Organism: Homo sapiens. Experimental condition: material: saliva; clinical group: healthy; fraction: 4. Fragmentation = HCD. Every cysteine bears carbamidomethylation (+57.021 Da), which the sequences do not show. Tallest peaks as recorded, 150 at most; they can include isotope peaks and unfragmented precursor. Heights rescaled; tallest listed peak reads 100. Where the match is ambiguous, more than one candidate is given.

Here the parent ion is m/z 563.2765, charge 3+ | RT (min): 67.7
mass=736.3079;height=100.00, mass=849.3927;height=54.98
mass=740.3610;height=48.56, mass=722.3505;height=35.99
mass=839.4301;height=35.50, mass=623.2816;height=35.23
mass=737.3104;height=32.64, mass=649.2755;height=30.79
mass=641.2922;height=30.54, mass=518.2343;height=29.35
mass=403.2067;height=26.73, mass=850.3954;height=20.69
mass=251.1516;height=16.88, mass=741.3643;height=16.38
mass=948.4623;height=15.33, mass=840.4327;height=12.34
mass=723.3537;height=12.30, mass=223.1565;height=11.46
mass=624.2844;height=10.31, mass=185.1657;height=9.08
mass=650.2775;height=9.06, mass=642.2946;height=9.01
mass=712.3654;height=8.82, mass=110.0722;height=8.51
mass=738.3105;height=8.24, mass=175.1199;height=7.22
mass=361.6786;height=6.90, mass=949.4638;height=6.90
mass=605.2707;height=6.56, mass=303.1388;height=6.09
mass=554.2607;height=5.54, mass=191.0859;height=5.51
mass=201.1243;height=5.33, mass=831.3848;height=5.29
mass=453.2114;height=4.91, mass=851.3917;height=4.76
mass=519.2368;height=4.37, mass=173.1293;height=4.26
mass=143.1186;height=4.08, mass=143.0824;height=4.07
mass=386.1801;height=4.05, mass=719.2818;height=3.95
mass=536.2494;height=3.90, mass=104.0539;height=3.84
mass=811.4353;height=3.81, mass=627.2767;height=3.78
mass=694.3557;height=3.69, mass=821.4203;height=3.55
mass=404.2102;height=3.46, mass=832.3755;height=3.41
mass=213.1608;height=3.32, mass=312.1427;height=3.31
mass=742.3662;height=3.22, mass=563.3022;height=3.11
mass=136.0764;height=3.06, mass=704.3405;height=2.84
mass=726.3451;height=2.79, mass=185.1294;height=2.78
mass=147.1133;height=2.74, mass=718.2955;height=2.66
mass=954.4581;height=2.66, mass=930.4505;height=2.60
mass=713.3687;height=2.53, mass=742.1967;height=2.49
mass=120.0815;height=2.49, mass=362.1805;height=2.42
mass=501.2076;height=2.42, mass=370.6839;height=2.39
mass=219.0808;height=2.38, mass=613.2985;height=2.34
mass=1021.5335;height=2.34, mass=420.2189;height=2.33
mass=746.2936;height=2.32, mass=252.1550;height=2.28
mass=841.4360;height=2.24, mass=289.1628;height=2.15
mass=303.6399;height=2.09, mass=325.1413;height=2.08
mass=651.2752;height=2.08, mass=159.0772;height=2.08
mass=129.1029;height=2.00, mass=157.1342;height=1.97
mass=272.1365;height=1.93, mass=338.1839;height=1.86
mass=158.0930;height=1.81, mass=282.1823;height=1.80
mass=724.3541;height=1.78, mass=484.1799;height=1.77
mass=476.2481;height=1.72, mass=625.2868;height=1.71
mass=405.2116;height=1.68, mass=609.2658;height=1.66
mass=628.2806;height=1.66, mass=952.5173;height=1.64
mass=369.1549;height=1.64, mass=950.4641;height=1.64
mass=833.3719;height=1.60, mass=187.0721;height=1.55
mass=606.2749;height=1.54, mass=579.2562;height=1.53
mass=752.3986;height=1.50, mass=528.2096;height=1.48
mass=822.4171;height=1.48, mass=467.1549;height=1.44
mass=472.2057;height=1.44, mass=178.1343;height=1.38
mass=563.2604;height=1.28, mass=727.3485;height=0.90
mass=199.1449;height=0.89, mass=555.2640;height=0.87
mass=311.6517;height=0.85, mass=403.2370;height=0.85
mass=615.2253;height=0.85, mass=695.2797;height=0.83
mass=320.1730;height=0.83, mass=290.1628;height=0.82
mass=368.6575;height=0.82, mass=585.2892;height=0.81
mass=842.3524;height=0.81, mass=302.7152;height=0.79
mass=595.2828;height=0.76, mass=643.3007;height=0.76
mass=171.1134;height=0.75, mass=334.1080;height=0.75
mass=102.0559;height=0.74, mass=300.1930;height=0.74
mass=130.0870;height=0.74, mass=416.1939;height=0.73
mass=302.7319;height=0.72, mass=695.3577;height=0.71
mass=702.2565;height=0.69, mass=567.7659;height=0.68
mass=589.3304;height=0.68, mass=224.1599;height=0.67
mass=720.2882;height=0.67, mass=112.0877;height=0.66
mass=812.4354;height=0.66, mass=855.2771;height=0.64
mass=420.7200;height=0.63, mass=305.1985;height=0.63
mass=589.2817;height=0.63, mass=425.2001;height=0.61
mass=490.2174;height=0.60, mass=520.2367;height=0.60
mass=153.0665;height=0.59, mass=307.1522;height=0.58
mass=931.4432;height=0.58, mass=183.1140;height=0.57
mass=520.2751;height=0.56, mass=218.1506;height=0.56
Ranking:
1) HISDTSVVLSMDNNR	very strong
Matched intensity: 88%
Order not fixed by the main ion series: H1-I2
Peak annotations:
175.1199  y1 +R
289.1628  y2 +N
403.2067  y3 +N
518.2343  y4 +D
649.2755  y5 +M
325.1413  y5++
736.3079  y6 +S
368.6575  y6++
849.3927  y7 +L
425.2001  y7++
948.4623  y8 +V
251.1516  b2 +HI
338.1839  b3 +S
453.2114  b4 +D
554.2607  b5 +T
641.2922  b6 +S
740.3610  b7 +V
370.6839  b7++
839.4301  b8 +V
420.2189  b8++
952.5173  b9 +L
520.2751  b10++ +S
158.0930  y1-NH3
272.1365  y2-NH3
386.1801  y3-NH3
501.2076  y4-NH3
718.2955  y6-H2O
719.2818  y6-NH3
831.3848  y7-H2O
416.1939  y7-H2O++
930.4505  y8-H2O
320.1730  b3-H2O
536.2494  b5-H2O
623.2816  b6-H2O
312.1427  b6-H2O++
722.3505  b7-H2O
361.6786  b7-H2O++
821.4203  b8-H2O
1021.5335  b10-H2O
223.1565  a2
613.2985  a6
712.3654  a7
811.4353  a8
173.1293  int IS-CO
183.1140  int IS-H2O
185.1657  int VL-CO
191.0859  int SM-CO
199.1449  int VV
201.1243  int IS
213.1608  int VL
219.0808  int SM
282.1823  int VLS-H2O
300.1930  int VLS
334.1080  int SMD
104.0539  M immonium
110.0722  H immonium
112.0877  R-NH3 immonium
224.1599  a2 isotope
252.1550  b2 isotope
362.1805  b7-H2O++ isotope
404.2102  y3 isotope
405.2116  y3 2nd isotope
420.7200  b8++ isotope
519.2368  y4 isotope
520.2367  y4 2nd isotope
555.2640  b5 isotope
624.2844  b6-H2O isotope
625.2868  b6-H2O 2nd isotope
642.2946  b6 isotope
643.3007  b6 2nd isotope
650.2775  y5 isotope
651.2752  y5 2nd isotope
713.3687  a7 isotope
720.2882  y6-NH3 isotope
723.3537  b7-H2O isotope
724.3541  b7-H2O 2nd isotope
737.3104  y6 isotope
738.3105  y6 2nd isotope
741.3643  b7 isotope
742.3662  b7 2nd isotope
812.4354  a8 isotope
822.4171  b8-H2O isotope
840.4327  b8 isotope
841.4360  b8 2nd isotope
850.3954  y7 isotope
851.3917  y7 2nd isotope
949.4638  y8 isotope
950.4641  y8 2nd isotope